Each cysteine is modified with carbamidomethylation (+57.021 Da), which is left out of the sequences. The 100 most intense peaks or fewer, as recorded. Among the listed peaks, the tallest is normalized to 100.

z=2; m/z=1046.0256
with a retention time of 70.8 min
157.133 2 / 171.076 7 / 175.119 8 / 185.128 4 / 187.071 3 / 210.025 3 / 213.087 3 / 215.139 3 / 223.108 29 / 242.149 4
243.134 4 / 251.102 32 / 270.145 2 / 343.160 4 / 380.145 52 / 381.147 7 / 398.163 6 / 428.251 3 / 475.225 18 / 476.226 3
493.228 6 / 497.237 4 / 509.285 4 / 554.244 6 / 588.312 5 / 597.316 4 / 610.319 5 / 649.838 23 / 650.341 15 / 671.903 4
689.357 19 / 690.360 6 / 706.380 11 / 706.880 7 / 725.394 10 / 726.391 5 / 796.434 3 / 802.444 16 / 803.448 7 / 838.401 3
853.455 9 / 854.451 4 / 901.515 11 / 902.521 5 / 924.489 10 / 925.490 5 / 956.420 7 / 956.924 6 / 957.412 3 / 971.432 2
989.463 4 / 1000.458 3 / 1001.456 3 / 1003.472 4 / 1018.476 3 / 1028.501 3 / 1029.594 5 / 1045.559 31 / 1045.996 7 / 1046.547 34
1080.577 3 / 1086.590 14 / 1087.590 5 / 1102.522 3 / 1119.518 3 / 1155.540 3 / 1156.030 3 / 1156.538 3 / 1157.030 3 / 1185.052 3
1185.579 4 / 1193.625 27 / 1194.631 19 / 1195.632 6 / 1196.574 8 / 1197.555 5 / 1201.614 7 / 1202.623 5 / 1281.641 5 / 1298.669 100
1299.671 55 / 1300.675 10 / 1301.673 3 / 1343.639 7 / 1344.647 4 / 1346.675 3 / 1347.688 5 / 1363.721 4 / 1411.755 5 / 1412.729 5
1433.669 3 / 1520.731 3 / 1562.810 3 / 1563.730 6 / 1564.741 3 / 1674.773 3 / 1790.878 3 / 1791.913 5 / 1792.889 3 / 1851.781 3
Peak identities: y1 +R 175.119, y4 +GNE 475.225, y5 +I 588.312, y6 +T 689.357, y7 +I 802.444, y8 +V 901.515, y10 +GQ 1086.590, y11 +D 1201.614, y12 +P 1298.669, y12 2+ 649.838, y13 +L 1411.755, y13 2+ 706.380, y16 +SYE 1790.878, y12-NH3 1281.641, internal-SYE 380.145, internal-SYEL 493.228, internal-PDGQV 497.237, internal-PDGQVI 610.319, internal-SYE iso1 381.147, y4 iso1 476.226, y12 2+ iso1 650.341, y6 iso1 690.360, y13 2+ iso1 706.880, y7 iso1 803.448, y8 iso1 902.521, y10 iso1 1087.590, y11 iso1 1202.623, y12 iso1 1299.671, y12 iso2 1300.675, y12 iso3 1301.673
Ranked matches:
1. [Carbamyl]-EKSYELPDGQVITIGNER | 90%
Modifications: carbamylation on the N-terminus | Chemical formula: C89H143N25O33 | Precursor error: +4.1 ppm | Bonds covered: 11 of 17 | Order taken from the database: E1-K2, S3-E5, G9-Q10, G15-E17

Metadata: Sample: Homo sapiens. Conditions of this sample: material: lung tissue; clinical group: lung adenocarcinoma tumor; method: nanoLC-MS/MS, Q Exactive Plus, data-dependent, label-free. Ion dissociation was performed by HCD.